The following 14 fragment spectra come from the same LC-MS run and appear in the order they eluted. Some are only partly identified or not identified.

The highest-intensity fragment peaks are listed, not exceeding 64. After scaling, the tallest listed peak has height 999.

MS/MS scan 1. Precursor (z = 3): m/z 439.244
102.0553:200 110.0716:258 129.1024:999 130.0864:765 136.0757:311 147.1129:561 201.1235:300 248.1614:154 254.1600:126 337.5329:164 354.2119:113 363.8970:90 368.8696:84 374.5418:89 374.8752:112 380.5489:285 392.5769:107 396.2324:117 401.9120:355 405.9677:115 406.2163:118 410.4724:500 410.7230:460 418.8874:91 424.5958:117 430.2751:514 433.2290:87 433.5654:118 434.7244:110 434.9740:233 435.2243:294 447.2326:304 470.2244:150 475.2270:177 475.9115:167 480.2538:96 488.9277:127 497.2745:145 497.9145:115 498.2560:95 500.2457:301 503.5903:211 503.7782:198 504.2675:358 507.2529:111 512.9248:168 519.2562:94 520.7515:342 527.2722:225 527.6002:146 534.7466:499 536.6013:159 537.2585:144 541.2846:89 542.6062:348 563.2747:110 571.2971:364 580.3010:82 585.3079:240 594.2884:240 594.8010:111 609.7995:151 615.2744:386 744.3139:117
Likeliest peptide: RPPEEQRLYK
Match probability: 0.99
Mods: none; Bond coverage: 7 of 9
Explained peaks:
m/z 102.0553: immonium E
m/z 129.1024: y1-H2O
m/z 130.0864: y1-NH3
m/z 136.0757: immonium Y
m/z 147.1129: y1
m/z 254.1600: b2
m/z 354.2119: y5++
m/z 433.5654: p-NH3+++
m/z 447.2326: b7++
m/z 480.2538: b4
m/z 503.7782: b8++
m/z 571.2971: y9-H2O++
m/z 580.3010: y9++
m/z 585.3079: b9++

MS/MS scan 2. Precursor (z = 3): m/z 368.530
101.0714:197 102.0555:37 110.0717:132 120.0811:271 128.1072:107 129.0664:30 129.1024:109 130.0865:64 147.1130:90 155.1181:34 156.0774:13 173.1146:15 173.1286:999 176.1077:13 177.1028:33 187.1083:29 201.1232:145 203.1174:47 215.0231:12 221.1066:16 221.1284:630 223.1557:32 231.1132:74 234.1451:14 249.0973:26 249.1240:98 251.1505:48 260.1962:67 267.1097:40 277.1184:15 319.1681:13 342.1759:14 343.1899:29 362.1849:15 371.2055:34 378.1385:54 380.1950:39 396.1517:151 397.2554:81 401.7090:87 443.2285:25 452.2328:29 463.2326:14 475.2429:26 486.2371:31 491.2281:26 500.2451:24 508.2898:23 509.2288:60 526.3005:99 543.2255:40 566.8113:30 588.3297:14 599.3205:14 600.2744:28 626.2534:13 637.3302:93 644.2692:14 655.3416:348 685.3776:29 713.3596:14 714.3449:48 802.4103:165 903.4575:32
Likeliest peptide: TVTFEEHIK
Match probability: 0.99
Mods: none; Bond coverage: 7 of 8
Explained peaks:
m/z 102.0555: immonium E
m/z 110.0717: immonium H
m/z 120.0811: immonium F
m/z 129.1024: y1-H2O
m/z 130.0865: y1-NH3
m/z 147.1130: y1
m/z 173.1286: a2
m/z 201.1232: b2
m/z 221.1284: internal TF-CO
m/z 223.1557: internal HI-CO
m/z 231.1132: internal TF-H2O
m/z 249.0973: internal EH-H2O
m/z 249.1240: internal TF
m/z 251.1505: internal HI
m/z 260.1962: y2
m/z 267.1097: internal EH
m/z 277.1184: internal FE
m/z 319.1681: y5-H2O++
m/z 362.1849: internal EHI-H2O
m/z 378.1385: internal EEH-H2O
m/z 380.1950: internal EHI
m/z 396.1517: internal EEH
m/z 397.2554: y3
m/z 401.7090: y6++
m/z 443.2285: y7-H2O++
m/z 452.2328: y7++
m/z 508.2898: y4-H2O
m/z 526.3005: y4
m/z 637.3302: y5-H2O
m/z 655.3416: y5
m/z 802.4103: y6
m/z 903.4575: y7

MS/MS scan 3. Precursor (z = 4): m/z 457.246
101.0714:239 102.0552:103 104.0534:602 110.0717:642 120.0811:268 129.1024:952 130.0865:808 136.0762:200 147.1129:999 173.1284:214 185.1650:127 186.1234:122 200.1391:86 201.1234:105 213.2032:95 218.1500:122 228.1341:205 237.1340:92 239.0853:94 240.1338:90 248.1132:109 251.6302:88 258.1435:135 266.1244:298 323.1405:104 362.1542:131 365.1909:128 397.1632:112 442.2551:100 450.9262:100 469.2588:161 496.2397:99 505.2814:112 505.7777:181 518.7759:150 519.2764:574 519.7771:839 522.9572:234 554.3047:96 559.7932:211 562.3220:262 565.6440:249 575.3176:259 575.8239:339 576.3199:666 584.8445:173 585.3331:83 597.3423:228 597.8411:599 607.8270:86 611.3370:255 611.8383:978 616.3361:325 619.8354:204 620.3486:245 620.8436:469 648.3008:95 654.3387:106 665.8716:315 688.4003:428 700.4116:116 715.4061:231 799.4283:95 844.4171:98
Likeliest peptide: MGAHVVLTARSEEGLQK
Match probability: 0.90
Mods: none; Bond coverage: 7 of 16
Explained peaks:
m/z 101.0714: immonium Q
m/z 102.0552: immonium E
m/z 104.0534: immonium M
m/z 110.0717: immonium H
m/z 129.1024: y1-H2O
m/z 130.0865: y1-NH3
m/z 147.1129: y1
m/z 258.1435: y2-NH3
m/z 266.1244: internal GAH
m/z 365.1909: internal GAHV
m/z 397.1632: b4
m/z 496.2397: b5
m/z 522.9572: y14+++
m/z 559.7932: y10++
m/z 565.6440: y16+++
m/z 607.8270: y11-NH3++
m/z 616.3361: y11++
m/z 665.8716: y12++
m/z 715.4061: y13++

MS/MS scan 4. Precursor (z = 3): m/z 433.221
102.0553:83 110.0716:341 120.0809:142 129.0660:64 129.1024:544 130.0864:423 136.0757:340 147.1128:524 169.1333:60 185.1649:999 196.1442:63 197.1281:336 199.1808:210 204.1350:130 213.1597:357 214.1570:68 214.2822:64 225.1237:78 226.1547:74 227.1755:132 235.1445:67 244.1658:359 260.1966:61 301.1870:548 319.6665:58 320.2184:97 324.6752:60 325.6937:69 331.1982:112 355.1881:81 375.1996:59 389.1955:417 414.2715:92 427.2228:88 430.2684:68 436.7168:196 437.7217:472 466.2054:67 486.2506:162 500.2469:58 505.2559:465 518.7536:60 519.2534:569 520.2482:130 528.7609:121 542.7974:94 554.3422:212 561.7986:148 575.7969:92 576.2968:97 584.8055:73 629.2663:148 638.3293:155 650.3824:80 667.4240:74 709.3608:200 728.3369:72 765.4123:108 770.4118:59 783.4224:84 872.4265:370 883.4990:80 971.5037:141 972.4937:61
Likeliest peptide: QLGSECLHVSPK
Match probability: 0.90
Mods: none; Bond coverage: 7 of 11
Explained peaks:
m/z 102.0553: immonium E
m/z 110.0716: immonium H
m/z 129.1024: y1-H2O
m/z 130.0864: y1-NH3
m/z 147.1128: y1
m/z 214.1570: a2
m/z 225.1237: b2-NH3
m/z 226.1547: y2-H2O
m/z 244.1658: y2
m/z 331.1982: y3
m/z 427.2228: p-H2O+++
m/z 430.2684: y4
m/z 500.2469: y9++
m/z 518.7536: b10-H2O++
m/z 520.2482: y10-NH3++
m/z 528.7609: y10++
m/z 576.2968: y11-H2O++
m/z 765.4123: y7-H2O
m/z 783.4224: y7
Probable co-eluting peptide: LVRGQLTDIPGK, charge 3, m/z 432.93; its peaks: y2 204.1350, b2 213.1597, y3 301.1870, y4 414.2715, b5 554.3422, b6 667.4240, b8 883.4990

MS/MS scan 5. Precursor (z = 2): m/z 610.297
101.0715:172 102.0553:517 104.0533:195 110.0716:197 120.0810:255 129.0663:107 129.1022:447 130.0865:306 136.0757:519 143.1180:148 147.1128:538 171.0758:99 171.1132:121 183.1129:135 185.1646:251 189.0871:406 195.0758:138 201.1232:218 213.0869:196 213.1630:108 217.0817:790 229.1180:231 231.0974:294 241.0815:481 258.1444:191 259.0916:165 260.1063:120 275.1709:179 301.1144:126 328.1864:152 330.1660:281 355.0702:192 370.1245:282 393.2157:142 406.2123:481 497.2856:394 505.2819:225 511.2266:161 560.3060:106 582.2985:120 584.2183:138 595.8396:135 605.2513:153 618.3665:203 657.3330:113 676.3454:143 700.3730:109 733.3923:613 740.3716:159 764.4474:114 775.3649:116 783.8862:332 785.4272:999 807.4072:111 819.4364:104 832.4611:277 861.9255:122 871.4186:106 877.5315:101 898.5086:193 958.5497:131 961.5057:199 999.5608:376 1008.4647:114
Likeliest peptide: EEEVDLVMQK
Match probability: 0.99
Mods: none; Bond coverage: 8 of 9
Explained peaks:
m/z 101.0715: immonium Q
m/z 102.0553: a1
m/z 104.0533: immonium M
m/z 129.1022: y1-H2O
m/z 130.0865: y1-NH3
m/z 147.1128: y1
m/z 231.0974: a2
m/z 241.0815: b2-H2O
m/z 258.1444: y2-NH3
m/z 259.0916: b2
m/z 275.1709: y2
m/z 328.1864: internal VDL
m/z 370.1245: b3-H2O
m/z 406.2123: y3
m/z 505.2819: y4
m/z 584.2183: b5-H2O
m/z 618.3665: y5
m/z 733.3923: y6
m/z 832.4611: y7
m/z 961.5057: y8

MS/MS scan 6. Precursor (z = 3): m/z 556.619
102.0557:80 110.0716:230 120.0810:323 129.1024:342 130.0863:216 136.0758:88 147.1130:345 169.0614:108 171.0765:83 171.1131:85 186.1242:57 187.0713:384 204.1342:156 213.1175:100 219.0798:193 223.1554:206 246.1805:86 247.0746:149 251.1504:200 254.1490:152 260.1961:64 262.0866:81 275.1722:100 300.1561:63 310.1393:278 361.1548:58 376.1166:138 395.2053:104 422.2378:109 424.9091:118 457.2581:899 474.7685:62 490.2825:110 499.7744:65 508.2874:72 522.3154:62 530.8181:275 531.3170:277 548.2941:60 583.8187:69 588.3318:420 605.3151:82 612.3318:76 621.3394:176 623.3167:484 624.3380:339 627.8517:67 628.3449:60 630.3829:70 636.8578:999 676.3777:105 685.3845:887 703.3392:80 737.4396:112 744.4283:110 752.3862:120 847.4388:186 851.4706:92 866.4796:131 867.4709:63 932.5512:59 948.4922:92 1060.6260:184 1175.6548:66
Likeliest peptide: HIGSIDPTCNVADVVK
Match probability: 0.99
Mods: none; Bond coverage: 11 of 15
Explained peaks:
m/z 110.0716: immonium H
m/z 129.1024: y1-H2O
m/z 130.0863: y1-NH3
m/z 147.1130: y1
m/z 223.1554: a2
m/z 246.1805: y2
m/z 251.1504: b2
m/z 395.2053: b4
m/z 490.2825: b5-H2O
m/z 508.2874: b5
m/z 531.3170: y5
m/z 605.3151: b6-H2O
m/z 623.3167: b6
m/z 630.3829: y6
m/z 744.4283: y7
m/z 847.4388: y8
m/z 948.4922: y9
Probable co-eluting peptide: EGIPPDQQRLIFAGK, charge 3, m/z 556.97; its peaks: b2 187.0713, y2 204.1342, y3 275.1722, b3 300.1561, y4 422.2378, y9 1060.6260, y10 1175.6548

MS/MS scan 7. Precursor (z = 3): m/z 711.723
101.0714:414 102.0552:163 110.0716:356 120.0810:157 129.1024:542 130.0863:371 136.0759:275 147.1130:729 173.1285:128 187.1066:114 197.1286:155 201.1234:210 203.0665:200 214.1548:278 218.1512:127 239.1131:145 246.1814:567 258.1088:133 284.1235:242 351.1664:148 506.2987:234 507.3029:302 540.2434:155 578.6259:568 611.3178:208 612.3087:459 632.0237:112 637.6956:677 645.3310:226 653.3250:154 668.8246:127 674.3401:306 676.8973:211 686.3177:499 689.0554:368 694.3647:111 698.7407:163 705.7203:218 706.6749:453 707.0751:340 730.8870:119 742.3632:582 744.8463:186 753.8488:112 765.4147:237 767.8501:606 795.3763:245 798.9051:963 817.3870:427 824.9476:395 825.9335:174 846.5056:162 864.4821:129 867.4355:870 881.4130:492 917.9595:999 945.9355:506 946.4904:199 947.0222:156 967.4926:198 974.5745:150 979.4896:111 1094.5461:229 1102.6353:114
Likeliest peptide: QLGSVSTGSTLQQSLELTRK
Match probability: 0.90
Mods: none; Bond coverage: 6 of 19
Explained peaks:
m/z 101.0714: a1
m/z 102.0552: immonium E
m/z 129.1024: y1-H2O
m/z 130.0863: y1-NH3
m/z 147.1130: y1
m/z 214.1548: a2
m/z 705.7203: p-H2O+++
m/z 824.9476: y15++
m/z 846.5056: y7
m/z 946.4904: y18++
m/z 974.5745: y8
m/z 1102.6353: y9

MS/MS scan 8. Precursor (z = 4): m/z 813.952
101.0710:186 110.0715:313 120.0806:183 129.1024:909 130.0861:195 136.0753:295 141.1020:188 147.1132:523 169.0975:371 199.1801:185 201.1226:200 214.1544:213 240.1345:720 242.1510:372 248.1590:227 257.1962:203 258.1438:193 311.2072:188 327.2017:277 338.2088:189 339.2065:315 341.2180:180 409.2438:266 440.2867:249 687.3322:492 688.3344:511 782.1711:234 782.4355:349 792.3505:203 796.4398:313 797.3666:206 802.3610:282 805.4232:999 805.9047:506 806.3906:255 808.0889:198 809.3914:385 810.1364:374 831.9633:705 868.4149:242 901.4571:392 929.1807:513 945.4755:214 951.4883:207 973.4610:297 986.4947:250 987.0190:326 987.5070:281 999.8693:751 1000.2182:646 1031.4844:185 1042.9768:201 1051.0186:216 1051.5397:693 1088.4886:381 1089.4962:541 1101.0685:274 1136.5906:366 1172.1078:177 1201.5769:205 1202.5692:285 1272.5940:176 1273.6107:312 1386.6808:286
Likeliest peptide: KKPDPLEIGYQAHLPPESLSQLVSRQPPK
Match probability: 0.60
Explained peaks:
m/z 101.0710: immonium Q
m/z 110.0715: immonium H
m/z 129.1024: b2++
m/z 130.0861: y1-NH3
m/z 136.0753: immonium Y
m/z 147.1132: y1
m/z 257.1962: b2
m/z 341.2180: y3
m/z 831.9633: y15++

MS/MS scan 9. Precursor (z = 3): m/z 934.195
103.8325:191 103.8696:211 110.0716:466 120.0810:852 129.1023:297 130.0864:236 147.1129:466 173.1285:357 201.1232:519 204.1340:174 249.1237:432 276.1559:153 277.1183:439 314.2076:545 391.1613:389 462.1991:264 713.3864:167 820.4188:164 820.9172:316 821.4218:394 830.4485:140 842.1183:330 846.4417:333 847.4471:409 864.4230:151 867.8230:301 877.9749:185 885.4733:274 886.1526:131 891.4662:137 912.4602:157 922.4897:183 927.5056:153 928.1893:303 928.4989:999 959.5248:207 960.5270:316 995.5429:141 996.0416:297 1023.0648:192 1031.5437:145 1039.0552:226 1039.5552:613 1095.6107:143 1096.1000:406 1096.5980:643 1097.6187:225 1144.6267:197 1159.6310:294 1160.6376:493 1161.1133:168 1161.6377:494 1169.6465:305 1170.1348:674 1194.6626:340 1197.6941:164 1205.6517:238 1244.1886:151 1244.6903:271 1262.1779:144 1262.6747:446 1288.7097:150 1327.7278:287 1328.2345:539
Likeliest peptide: SLLVTELGSSRKPETLRIVLSNMEK
Match probability: 0.90
Mods: none; Bond coverage: 8 of 24
Explained peaks:
m/z 129.1023: y1-H2O
m/z 130.0864: y1-NH3
m/z 147.1129: y1
m/z 173.1285: a2
m/z 201.1232: b2
m/z 276.1559: y2
m/z 314.2076: b3
m/z 820.4188: y7
m/z 928.1893: p-H2O+++
m/z 1023.0648: y18++
m/z 1194.6626: y21++
m/z 1197.6941: b22++
m/z 1244.1886: y22++
m/z 1244.6903: y22++ 13C
m/z 1327.7278: b24++
m/z 1328.2345: b24++ 13C
Probable co-eluting peptide: FENAFLSHVISQHQSLLGNIRSDGK, charge 3, m/z 933.15; its peaks: y2 204.1340, b2 277.1183, b3 391.1613, b4 462.1991, y8 846.4417, y9 959.5248

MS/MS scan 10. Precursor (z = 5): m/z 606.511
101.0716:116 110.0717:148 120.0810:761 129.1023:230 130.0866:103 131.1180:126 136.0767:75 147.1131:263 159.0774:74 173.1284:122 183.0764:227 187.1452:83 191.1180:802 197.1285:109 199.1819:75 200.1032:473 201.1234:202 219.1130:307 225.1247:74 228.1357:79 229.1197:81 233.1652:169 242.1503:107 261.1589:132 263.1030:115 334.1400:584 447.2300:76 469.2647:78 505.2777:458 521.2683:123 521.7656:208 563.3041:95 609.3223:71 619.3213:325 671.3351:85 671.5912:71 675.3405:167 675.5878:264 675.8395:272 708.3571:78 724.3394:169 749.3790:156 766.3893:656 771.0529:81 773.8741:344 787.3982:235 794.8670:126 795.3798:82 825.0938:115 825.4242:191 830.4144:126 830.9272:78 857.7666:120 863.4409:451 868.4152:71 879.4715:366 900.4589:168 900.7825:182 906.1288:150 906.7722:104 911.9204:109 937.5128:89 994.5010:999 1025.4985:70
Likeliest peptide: AQLQDLNDRFASFIERVHELEQQNK
Match probability: 0.90
Mods: none; Bond coverage: 9 of 24
Explained peaks:
m/z 101.0716: immonium Q
m/z 110.0717: immonium H
m/z 120.0810: immonium F
m/z 129.1023: y1-H2O
m/z 130.0866: y1-NH3
m/z 147.1131: y1
m/z 183.0764: b2-NH3
m/z 200.1032: b2
m/z 261.1589: y2
m/z 671.3351: b12-H2O++
m/z 749.3790: y18+++
m/z 787.3982: y19+++
m/z 825.0938: y20+++
m/z 825.4242: y20+++ 13C
m/z 863.4409: y21+++
m/z 906.1288: y22+++
m/z 1025.4985: y8

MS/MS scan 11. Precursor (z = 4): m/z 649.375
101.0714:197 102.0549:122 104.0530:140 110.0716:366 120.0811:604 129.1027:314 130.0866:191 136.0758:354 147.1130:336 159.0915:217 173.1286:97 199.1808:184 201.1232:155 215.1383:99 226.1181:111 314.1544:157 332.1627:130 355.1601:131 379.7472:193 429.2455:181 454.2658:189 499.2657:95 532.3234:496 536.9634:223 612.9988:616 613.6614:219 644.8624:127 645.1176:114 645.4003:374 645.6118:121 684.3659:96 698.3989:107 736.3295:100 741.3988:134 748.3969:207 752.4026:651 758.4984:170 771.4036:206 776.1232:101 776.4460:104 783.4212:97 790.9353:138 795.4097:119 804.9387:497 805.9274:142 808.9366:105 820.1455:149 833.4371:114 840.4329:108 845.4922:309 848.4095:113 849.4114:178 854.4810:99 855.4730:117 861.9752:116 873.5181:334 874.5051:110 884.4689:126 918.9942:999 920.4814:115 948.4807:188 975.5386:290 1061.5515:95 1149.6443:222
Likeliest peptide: HMFVLRERPETVLIDLIQRTK
Match probability: 0.90
Mods: none; Bond coverage: 8 of 20
Explained peaks:
m/z 101.0714: immonium Q
m/z 102.0549: immonium E
m/z 104.0530: immonium M
m/z 110.0716: immonium H
m/z 120.0811: immonium F
m/z 129.1027: y1-H2O
m/z 130.0866: y1-NH3
m/z 147.1130: y1
m/z 173.1286: internal TV-CO
m/z 201.1232: internal TV
m/z 379.7472: y6++
m/z 499.2657: b12+++
m/z 532.3234: y4
m/z 536.9634: b13+++
m/z 612.9988: b15+++
m/z 644.8624: p-H2O++++
m/z 645.1176: p-NH3++++
m/z 645.4003: y5
m/z 748.3969: b12++
m/z 758.4984: y6
m/z 776.1232: y19+++
m/z 804.9387: b13++
m/z 873.5181: y7
m/z 918.9942: b15++
m/z 975.5386: b16++

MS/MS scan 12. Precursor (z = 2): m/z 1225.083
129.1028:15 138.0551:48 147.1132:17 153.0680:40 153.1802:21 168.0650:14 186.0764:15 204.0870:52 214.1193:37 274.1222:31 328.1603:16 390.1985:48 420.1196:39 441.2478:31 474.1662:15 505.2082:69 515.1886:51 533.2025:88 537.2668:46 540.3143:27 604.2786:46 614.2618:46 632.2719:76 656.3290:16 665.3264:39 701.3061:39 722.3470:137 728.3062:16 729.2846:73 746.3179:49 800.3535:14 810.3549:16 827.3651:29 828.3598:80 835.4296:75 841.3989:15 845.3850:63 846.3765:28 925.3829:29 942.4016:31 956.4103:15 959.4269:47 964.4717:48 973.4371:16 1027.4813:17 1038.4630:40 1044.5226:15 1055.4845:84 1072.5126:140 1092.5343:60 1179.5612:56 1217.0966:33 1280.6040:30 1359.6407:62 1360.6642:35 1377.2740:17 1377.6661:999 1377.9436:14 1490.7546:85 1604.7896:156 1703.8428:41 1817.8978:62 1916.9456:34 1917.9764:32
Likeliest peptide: GSDCGIVNVNIPTSGAEIGGAFGGEK
Match probability: 0.90
Mods: none; Bond coverage: 17 of 25
Explained peaks:
m/z 129.1028: y1-H2O
m/z 147.1132: y1
m/z 214.1193: internal VN
m/z 274.1222: internal CGI
m/z 328.1603: internal NVN
m/z 390.1985: y4
m/z 420.1196: b5
m/z 441.2478: internal NVNI
m/z 505.2082: a6
m/z 515.1886: b6-H2O
m/z 533.2025: b6
m/z 537.2668: y5
m/z 604.2786: a7
m/z 614.2618: b7-H2O
m/z 632.2719: b7
m/z 665.3264: y7
m/z 722.3470: y8
m/z 728.3062: b8-H2O
m/z 729.2846: b8-NH3
m/z 746.3179: b8
m/z 827.3651: b9-H2O
m/z 828.3598: b9-NH3
m/z 835.4296: y9
m/z 845.3850: b9
m/z 942.4016: b10-NH3
m/z 959.4269: b10
m/z 964.4717: y10
m/z 1055.4845: b11-NH3
m/z 1072.5126: b11
m/z 1092.5343: y12
m/z 1179.5612: y13
m/z 1280.6040: y14
m/z 1359.6407: y15-H2O
m/z 1377.6661: y15
m/z 1490.7546: y16
m/z 1604.7896: y17
m/z 1703.8428: y18
m/z 1817.8978: y19

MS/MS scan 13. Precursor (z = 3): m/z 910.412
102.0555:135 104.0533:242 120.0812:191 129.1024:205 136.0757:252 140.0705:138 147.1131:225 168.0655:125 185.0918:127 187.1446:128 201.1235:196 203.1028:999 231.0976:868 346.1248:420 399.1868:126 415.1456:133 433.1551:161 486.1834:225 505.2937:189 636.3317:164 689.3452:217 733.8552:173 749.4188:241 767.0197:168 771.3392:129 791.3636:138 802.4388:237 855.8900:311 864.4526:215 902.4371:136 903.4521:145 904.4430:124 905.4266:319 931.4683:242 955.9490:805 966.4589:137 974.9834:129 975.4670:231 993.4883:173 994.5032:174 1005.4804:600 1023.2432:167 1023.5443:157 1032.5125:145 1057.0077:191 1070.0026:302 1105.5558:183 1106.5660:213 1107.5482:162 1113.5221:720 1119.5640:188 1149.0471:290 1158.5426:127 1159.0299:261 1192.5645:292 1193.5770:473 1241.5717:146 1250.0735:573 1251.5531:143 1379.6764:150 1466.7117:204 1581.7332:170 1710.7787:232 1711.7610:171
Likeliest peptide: TEDSASEVTVEDSGESLEDLMARMK
Match probability: 0.99
Mods: none; Bond coverage: 19 of 24
Explained peaks:
m/z 102.0555: immonium E
m/z 104.0533: immonium M
m/z 129.1024: y1-H2O
m/z 147.1131: y1
m/z 201.1235: internal VT
m/z 203.1028: a2
m/z 231.0976: b2
m/z 346.1248: b3
m/z 415.1456: b4-H2O
m/z 433.1551: b4
m/z 486.1834: b5-H2O
m/z 505.2937: y4
m/z 636.3317: y5
m/z 733.8552: y13++
m/z 749.4188: y6
m/z 791.3636: y14++
m/z 855.8900: y15++
m/z 864.4526: y7
m/z 905.4266: y16++
m/z 955.9490: y17++
m/z 975.4670: y8-H2O
m/z 993.4883: y8
m/z 1005.4804: y18++
m/z 1070.0026: y19++
m/z 1106.5660: y9
m/z 1113.5221: y20++
m/z 1149.0471: y21++
m/z 1192.5645: y22++
m/z 1241.5717: y23-NH3++
m/z 1250.0735: y23++
m/z 1379.6764: y12
m/z 1466.7117: y13
m/z 1581.7332: y14
m/z 1710.7787: y15

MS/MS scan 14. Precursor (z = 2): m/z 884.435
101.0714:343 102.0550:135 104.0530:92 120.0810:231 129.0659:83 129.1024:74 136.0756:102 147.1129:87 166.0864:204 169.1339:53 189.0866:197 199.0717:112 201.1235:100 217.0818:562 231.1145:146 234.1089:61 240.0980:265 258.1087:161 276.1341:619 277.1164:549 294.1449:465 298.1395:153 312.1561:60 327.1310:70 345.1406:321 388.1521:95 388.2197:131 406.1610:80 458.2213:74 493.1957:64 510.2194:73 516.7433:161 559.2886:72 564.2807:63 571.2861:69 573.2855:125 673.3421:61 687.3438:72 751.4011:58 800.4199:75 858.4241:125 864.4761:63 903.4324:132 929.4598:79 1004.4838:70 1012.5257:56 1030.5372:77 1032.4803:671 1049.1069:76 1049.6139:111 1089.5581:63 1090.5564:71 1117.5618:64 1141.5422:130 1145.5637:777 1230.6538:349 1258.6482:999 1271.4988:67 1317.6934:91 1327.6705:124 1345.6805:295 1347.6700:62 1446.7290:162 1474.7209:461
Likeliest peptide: DTVSQRLCELLSEQF
Match probability: 0.99
Mods: none; Bond coverage: 10 of 14
Explained peaks:
m/z 101.0714: immonium Q
m/z 102.0550: immonium E
m/z 120.0810: immonium F
m/z 166.0864: y1
m/z 189.0866: a2
m/z 199.0717: b2-H2O
m/z 201.1235: internal TV
m/z 217.0818: b2
m/z 240.0980: internal EQ-H2O
m/z 258.1087: internal EQ
m/z 276.1341: y2-H2O
m/z 277.1164: y2-NH3
m/z 294.1449: y2
m/z 298.1395: b3-H2O
m/z 327.1310: internal SEQ-H2O
m/z 345.1406: internal SEQ
m/z 406.1610: y3-NH3
m/z 458.2213: internal LSEQ
m/z 493.1957: y4-NH3
m/z 510.2194: y4
m/z 516.7433: b9++
m/z 564.2807: b10-H2O++
m/z 573.2855: b10++
m/z 673.3421: b12++
m/z 687.3438: b6
m/z 800.4199: b7
m/z 903.4324: b8
m/z 1004.4838: a9
m/z 1032.4803: b9
m/z 1117.5618: a10
m/z 1145.5637: b10
m/z 1230.6538: a11
m/z 1258.6482: b11
m/z 1327.6705: b12-H2O
m/z 1345.6805: b12
m/z 1347.6700: y11-H2O
m/z 1446.7290: a13
m/z 1474.7209: b13

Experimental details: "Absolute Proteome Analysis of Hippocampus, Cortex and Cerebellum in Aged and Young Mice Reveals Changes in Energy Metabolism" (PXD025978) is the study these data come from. Species sampled: Mus musculus. Experimental condition: strain: C57BL/10J; extract: SDS lysate, MED FASP LysC and trypsin digest. For digestion, trypsin was used. Instrument: Q Exactive HF, HCD.